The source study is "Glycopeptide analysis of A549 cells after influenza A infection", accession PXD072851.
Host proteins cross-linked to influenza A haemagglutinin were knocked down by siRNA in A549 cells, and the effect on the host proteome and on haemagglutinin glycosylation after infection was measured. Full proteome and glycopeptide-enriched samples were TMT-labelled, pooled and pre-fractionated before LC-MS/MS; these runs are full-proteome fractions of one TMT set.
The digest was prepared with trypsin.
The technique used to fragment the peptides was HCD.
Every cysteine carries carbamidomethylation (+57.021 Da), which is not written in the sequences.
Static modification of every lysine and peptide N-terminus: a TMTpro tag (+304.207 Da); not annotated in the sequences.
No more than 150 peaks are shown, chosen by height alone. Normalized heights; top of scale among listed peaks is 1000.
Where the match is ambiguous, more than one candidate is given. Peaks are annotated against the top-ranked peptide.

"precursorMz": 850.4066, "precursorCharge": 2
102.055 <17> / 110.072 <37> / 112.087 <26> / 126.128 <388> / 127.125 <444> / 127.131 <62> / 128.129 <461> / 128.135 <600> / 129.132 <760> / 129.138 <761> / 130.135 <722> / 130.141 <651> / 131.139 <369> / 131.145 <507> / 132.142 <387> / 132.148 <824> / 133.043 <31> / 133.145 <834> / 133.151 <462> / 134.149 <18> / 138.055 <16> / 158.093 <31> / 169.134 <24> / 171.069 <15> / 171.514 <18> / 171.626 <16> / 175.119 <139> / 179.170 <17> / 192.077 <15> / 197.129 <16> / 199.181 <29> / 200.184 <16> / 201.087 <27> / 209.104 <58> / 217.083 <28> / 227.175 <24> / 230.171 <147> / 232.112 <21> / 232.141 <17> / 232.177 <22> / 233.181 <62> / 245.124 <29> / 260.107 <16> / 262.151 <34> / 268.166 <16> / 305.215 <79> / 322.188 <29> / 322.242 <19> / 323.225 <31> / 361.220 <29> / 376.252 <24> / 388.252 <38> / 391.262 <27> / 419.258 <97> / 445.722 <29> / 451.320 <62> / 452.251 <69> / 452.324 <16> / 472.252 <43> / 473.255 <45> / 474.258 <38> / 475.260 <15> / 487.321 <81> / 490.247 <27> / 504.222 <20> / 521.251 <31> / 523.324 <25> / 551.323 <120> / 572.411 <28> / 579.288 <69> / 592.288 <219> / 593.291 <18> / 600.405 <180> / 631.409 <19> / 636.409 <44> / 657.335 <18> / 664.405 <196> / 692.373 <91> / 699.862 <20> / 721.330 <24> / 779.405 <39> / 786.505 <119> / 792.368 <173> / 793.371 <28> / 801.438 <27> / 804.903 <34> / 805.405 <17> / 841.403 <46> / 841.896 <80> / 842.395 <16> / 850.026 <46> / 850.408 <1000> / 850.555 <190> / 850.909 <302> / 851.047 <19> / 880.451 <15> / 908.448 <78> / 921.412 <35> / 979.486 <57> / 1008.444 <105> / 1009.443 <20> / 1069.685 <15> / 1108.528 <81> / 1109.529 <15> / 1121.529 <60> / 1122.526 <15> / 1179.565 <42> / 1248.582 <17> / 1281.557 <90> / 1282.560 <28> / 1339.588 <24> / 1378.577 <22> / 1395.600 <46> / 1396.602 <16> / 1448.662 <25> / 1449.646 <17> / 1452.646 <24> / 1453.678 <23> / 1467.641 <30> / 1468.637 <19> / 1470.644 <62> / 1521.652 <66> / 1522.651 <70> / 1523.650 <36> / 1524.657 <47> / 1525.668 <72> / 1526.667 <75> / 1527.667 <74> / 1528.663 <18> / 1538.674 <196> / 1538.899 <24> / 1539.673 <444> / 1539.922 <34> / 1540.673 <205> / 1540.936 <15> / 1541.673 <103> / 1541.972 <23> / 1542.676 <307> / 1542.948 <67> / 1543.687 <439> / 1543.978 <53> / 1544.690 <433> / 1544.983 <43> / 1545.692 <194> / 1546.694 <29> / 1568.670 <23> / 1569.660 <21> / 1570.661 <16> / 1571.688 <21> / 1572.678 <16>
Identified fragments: 175.12 is y1 +R; 262.15 is y2 +S; 361.22 is y3 +V; 521.25 is y4 +C; 592.29 is y5 +A; 721.33 is y6 +E; 792.37 is y7 +A; 921.41 is y8 +E; 1008.44 is y9 +S; 1121.53 is y10 +L; 1281.56 is y11 +C; 419.26 is b1 +N; 579.29 is b2 +C; 692.37 is b3 +L; 779.41 is b4 +S; 908.45 is b5 +E; 979.49 is b6 +A; 1108.53 is b7 +E; 1179.57 is b8 +A; 1339.59 is b9 +C; 158.09 is y1-NH3; 245.12 is y2-NH3; 504.22 is y4-NH3; 391.26 is a1; 880.45 is a5; 841.40 is parent-H2O^2; 841.90 is parent-NH3^2; 850.41 is parent^2; 102.06 is immonium E; 112.09 is immonium R-NH3; 133.04 is immonium C(cam); 305.22 is whole tag; 126.13 is reporter ion; 127.13 is reporter ion; 127.13 is reporter ion; 128.13 is reporter ion; 128.14 is reporter ion; 129.13 is reporter ion; 129.14 is reporter ion; 130.14 is reporter ion; 130.14 is reporter ion; 131.14 is reporter ion; 131.15 is reporter ion; 132.14 is reporter ion; 132.15 is reporter ion; 133.15 is reporter ion; 133.15 is reporter ion; 134.15 is reporter ion; 593.29 is y5 M+1; 793.37 is y7 M+1; 842.40 is parent-NH3^2 M+1; 850.91 is parent^2 M+1; 1009.44 is y9 M+1; 1109.53 is b7 M+1; 1122.53 is y10 M+1; 1282.56 is y11 M+1
Candidate: NCLSEAEACVSR (0.99)
Formula: C61[13C]7H115N19[15N]2O25S2
Calculated mass: 1698.7990 Da
Precursor mass error: -0.2 ppm
Explained intensity: 67%
Cleavages seen: 11 of 11
Order taken from the database: none